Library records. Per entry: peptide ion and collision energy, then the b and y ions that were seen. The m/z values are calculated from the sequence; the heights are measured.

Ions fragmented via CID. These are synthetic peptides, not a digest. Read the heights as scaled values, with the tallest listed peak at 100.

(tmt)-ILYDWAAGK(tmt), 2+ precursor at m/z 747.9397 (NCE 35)
288.189	2	y4++
343.254	37	b1
376.276	23	y1
381.229	1	y5++
433.297	27	y2
438.742	1	y6++
456.338	32	b2
504.334	40	y3
520.274	1	y7++
575.371	33	y4
576.816	11	y8++
619.402	26	b3
734.429	100	b4
761.451	92	y5
876.478	35	y6
920.508	22	b5
991.545	30	b6
1039.541	40	y7
1062.582	21	b7
1119.604	11	b8
1152.625	44	y8

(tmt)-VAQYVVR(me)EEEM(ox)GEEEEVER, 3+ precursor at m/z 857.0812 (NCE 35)
304.162	3	y2
329.239	21	b1
395.682	3	y6++
400.276	10	b2
403.230	22	y3
528.334	18	b3
530.329	13	b7++
532.273	27	y4
562.232	1	y9++
594.851	18	b8++
626.754	2	y10++
659.372	61	b9++
661.315	32	y5
691.398	24	b4
723.893	100	b10++
755.796	2	y12++
790.466	74	b5
797.411	15	b11++
825.922	19	b12++
840.854	7	y13++
889.534	37	b6
890.389	57	y14++
919.400	8	y7
939.923	3	y15++
954.964	25	b14++
976.422	31	y8
1019.485	46	b15++
1021.455	5	y16++
1059.651	31	b7
1084.007	67	b16++
1085.484	13	y17++
1121.002	29	y18++
1123.457	24	y9
1133.541	24	b17++
1188.694	21	b8
1198.062	63	b18++
1252.500	12	y10
1317.736	9	b9
1381.542	4	y11
1446.779	9	b10
1510.585	5	y12

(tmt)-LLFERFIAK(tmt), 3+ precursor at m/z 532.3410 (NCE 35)
188.642	2	y1++
343.254	17	b1
376.276	33	y1
432.287	77	y5++
444.779	59	b5++
447.313	100	y2
456.338	27	b2
496.808	6	y6++
518.313	11	b6++
560.397	45	y3
570.342	18	y7++
574.855	7	b7++
603.407	29	b3
610.374	13	b8++
626.884	57	y8++
707.465	58	y4
732.449	49	b4
863.566	1	y5
1148.703	1	b7

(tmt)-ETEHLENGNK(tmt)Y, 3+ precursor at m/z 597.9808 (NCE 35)
355.705	8	y4++
412.727	4	y5++
477.248	4	y6++
533.790	8	y7++
539.339	35	y2
541.769	69	b7++
589.303	56	b3
602.320	6	y8++
627.302	25	b9++
653.382	29	y3
710.403	62	y4
717.365	2	y10++
726.362	100	b4
824.446	90	y5
839.446	13	b5
953.489	54	y6
968.489	6	b6
1066.573	10	y7

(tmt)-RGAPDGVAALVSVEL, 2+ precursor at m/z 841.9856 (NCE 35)
386.271	2	b1
441.753	2	b7++
443.293	2	b2
477.272	8	b8++
512.790	32	b9++
514.330	4	b3
546.313	2	y5
569.333	48	b10++
611.383	2	b4
618.867	31	b11++
659.397	1	y6
662.383	24	b12++
711.917	15	b13++
726.410	56	b5
730.435	1	y7
776.438	100	b14++
783.431	4	b6
801.472	2	y8
882.500	6	b7
953.537	7	b8
957.562	3	y10
1024.574	10	b9
1137.658	12	b10
1169.641	2	y12
1236.726	13	b11
1323.758	3	b12
1422.827	3	b13

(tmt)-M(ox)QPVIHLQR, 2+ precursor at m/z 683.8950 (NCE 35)
377.206	25	b1
505.264	50	b2
553.320	50	y4
596.839	50	b8++
602.317	50	b3
666.405	75	y5
814.469	25	b5
862.526	100	y7
951.528	25	b6
990.584	75	y8
1192.671	50	b8

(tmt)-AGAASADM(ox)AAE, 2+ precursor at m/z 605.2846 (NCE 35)
219.098	30	y2
290.135	10	y3
429.266	20	b3
437.170	10	y4
500.303	100	b4
552.197	30	y5
587.335	80	b5
623.234	10	y6
658.372	40	b6
710.266	30	y7
773.399	20	b7
781.303	10	y8
920.435	40	b8
991.472	80	b9
1062.509	30	b10

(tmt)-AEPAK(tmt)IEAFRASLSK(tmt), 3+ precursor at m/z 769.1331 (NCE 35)
301.207	10	b1
376.276	15	y1
430.250	22	b2
445.785	1	y6++
463.308	7	y2
478.302	5	b5++
519.319	1	y7++
527.303	1	b3
534.845	3	b6++
554.837	43	y8++
576.392	4	y3
598.340	3	b4
599.366	12	b7++
619.359	3	y9++
634.884	8	b8++
663.424	12	y4
675.901	5	y10++
708.419	11	b9++
734.461	26	y5
786.469	10	b10++
821.988	2	b11++
854.530	5	y11++
865.504	5	b12++
890.048	5	y12++
890.562	3	y6
922.046	7	b13++
938.575	100	y13++
955.598	6	b5
965.562	11	b14++
1003.096	20	y14++
1037.630	4	y7
1068.682	8	b6
1108.668	5	y8
1197.724	14	b7
1237.710	2	y9
1350.794	1	y10
1415.830	1	b9

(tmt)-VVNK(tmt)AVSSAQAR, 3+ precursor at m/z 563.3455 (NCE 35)
175.119	15	y1
246.156	1	y2
329.239	22	b1
374.215	4	y3
395.214	4	y8++
428.307	15	b2
445.252	7	y4
450.308	26	b4++
485.826	41	b5++
532.284	20	y5
535.360	77	b6++
542.350	50	b3
573.843	14	y9++
578.876	22	b7++
619.316	31	y6
622.392	39	b8++
630.865	22	y10++
657.911	27	b9++
680.399	100	y11++
718.384	20	y7
721.940	95	b10++
757.459	50	b11++
789.421	15	y8
970.645	5	b5
1359.791	3	y11

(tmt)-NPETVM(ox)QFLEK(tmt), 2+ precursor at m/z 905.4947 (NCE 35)
344.213	84	b1
376.276	60	y1
441.266	4	b2
505.318	33	y2
570.308	42	b3
618.402	40	y3
671.356	29	b4
733.892	44	y10++
765.471	38	y4
770.425	58	b5
893.529	18	y5
917.460	9	b6
1040.565	38	y6
1045.519	16	b7
1139.633	13	y7
1192.587	9	b8
1240.681	29	y8
1305.671	20	b9
1369.724	2	y9
1434.714	36	b10
1466.776	100	y10

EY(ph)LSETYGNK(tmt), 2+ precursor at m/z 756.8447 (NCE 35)
373.080	9	b2
376.276	28	y1
406.229	1	y5++
470.750	1	y6++
486.164	12	b3
490.319	15	y2
514.267	3	y7++
547.340	100	y3
570.809	5	y8++
573.196	6	b4
692.323	12	y9++
702.238	22	b5
710.403	67	y4
803.286	10	b6
811.451	64	y5
940.494	19	y6
966.349	11	b7
1023.371	4	b8
1027.526	29	y7
1137.414	9	b9
1140.610	12	y8

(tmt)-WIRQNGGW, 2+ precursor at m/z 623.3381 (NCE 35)
205.097	18	y1
262.119	17	y2
319.140	4	y3
359.175	4	y6++
407.250	5	b4++
415.717	18	y7++
416.250	59	b1
433.183	5	y4
464.272	48	b5++
492.782	35	b6++
521.293	100	b7++
529.334	75	b2
561.242	16	y5
685.435	23	b3
717.343	29	y6
813.493	12	b4
830.427	67	y7
927.536	10	b5
984.558	5	b6
1041.579	12	b7

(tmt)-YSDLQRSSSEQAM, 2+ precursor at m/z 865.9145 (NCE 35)
393.234	9	b1
480.266	6	b2
496.772	8	b6++
540.288	2	b7++
565.229	1	y5
583.804	4	b8++
595.292	100	b3
627.320	7	b9++
669.801	2	y12++
691.841	49	b10++
708.377	12	b4
739.293	1	y7
755.870	64	b11++
791.389	77	b12++
836.435	15	b5
895.394	6	y8
992.536	5	b6
1023.452	6	y9
1136.536	86	y10
1166.600	2	b8
1251.563	6	y11
1253.632	2	b9
1338.595	17	y12
1382.675	6	b10